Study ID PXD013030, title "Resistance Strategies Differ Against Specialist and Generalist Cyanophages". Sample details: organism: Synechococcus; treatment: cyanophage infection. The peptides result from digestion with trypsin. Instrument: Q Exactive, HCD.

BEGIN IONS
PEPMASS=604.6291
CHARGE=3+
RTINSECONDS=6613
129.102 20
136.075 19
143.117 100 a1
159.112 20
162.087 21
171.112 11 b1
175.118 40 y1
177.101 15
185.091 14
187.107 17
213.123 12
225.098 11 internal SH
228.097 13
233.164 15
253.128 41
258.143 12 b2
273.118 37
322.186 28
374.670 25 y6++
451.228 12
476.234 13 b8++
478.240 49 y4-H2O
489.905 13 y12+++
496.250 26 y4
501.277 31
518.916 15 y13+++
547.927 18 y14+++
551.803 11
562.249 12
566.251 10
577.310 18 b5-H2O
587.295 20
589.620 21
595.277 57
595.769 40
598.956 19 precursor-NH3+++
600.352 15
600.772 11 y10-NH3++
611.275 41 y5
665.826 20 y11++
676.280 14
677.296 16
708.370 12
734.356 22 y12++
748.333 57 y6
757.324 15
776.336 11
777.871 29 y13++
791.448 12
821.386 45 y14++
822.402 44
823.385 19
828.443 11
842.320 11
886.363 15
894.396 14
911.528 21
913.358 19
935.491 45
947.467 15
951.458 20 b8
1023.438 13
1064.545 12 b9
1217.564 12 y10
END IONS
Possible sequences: {"(cam)-LSSHLQNNIHDFSSR": "80%"}
Neutral mass: 1810.865 Da